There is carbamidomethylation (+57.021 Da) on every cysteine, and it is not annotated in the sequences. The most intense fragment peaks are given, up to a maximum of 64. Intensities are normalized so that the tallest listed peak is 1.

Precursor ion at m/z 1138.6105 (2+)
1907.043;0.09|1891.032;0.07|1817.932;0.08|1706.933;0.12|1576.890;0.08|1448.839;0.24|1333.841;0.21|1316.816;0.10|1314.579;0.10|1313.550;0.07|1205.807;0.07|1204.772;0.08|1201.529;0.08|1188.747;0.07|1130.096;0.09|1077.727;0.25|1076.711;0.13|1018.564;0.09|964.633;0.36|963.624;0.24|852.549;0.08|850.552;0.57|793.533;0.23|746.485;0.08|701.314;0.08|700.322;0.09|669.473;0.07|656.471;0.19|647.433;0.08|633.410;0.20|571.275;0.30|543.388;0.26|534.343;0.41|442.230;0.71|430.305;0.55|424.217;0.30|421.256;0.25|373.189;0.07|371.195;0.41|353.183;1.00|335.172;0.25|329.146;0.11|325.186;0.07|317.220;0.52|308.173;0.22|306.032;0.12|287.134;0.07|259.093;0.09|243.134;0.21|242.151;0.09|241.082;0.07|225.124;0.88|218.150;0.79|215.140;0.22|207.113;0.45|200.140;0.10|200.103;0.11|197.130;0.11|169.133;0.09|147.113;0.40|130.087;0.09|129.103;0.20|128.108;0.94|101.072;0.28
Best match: [+42.0106]-ISQAEEEDQQLLGHLLLVAK
Estimated probability: 90%
Modifications: acetylation on the N-terminus | Elemental formula: C100H166N26O34 | Precursor mass error: +0.2 ppm | Species: Homo sapiens
Assigned peaks:
Imm-Q: 101.072
a1: 128.108
y1-H2O: 129.103
y1-NH3: 130.087
y1: 147.113
int QA: 200.103
y2-H2O: 200.140
a2: 215.140
y2: 218.150
b2-H2O: 225.124
int EE-H2O: 241.082
int QL: 242.151
b2: 243.134
int EE: 259.093
int SQA: 287.134
int LGH: 308.173
y3: 317.220
int QAE: 329.146
b3-H2O: 353.183
b3: 371.195
int LLGH: 421.256
b4-H2O: 424.217
y4: 430.305
b4: 442.230
y5: 543.388
b5: 571.275
y6: 656.471
b6: 700.322
y7: 793.533
y8: 850.552
y9: 963.624
y10: 1076.711
precursor-NH3++: 1130.096
y11: 1204.772
y14: 1576.890

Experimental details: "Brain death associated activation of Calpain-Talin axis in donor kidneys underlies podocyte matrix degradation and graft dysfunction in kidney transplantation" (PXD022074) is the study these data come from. organism=Homo sapiens. Experimental condition: run type: fraction series; material: kidney cortex biopsy, pooled; fraction: gel slice 22. The enzyme used for digestion was trypsin. These spectra were measured on Q Exactive HF.